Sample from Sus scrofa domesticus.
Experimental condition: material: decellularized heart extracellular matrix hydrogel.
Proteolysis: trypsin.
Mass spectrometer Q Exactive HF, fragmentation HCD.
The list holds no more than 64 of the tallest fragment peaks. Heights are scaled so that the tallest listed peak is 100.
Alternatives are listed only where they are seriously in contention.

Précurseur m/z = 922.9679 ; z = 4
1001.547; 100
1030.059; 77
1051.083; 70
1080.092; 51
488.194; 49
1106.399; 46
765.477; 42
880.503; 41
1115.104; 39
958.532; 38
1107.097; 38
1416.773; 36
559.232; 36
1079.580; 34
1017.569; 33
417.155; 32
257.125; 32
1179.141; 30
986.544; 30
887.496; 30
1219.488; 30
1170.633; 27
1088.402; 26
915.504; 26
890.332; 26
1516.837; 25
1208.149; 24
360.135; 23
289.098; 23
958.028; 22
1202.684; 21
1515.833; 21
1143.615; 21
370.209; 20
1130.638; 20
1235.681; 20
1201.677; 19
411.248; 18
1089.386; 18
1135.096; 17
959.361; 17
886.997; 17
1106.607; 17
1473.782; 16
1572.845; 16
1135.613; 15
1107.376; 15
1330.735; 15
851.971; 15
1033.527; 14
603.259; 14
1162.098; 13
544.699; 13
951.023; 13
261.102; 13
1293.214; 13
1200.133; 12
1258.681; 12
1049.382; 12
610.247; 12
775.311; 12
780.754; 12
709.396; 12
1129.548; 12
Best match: [+57.0215]-AC[+57.0215]QAATDDSELLQQVSAAASVVSQALHDLLQHVR (80%)
Observed mass: 3687.842 Da
What each peak is:
  257.125 internal-QQ
  261.102 a_2
  289.098 b_2
  360.135 internal-C[+57.0215]QA
  370.209 internal-LQQ
  411.248 y_3
  417.155 b_3
  488.194 b_4
  559.232 b_5
  765.477 y_6
  775.311 b_7
  880.503 y_7
  886.997 y_16++
  887.496 y_16++ iso1
  890.332 b_8
  958.028 y_18++
  958.532 y_18++ iso1
  959.361 b_9-H2O
  1001.547 y_19++
  1017.569 y_8
  1051.083 y_20++
  1088.402 b_10-H2O
  1089.386 b_10-NH3
  1106.399 b_10
  1106.607 y_21-NH3++
  1115.104 y_21++
  1130.638 y_9
  1170.633 y_22-NH3++
  1179.141 y_22++
  1201.677 y_10
  1202.684 y_10 iso1
  1219.488 b_11
  1235.681 y_23++
  1416.773 y_12
  1515.833 y_13
  1516.837 y_13 iso1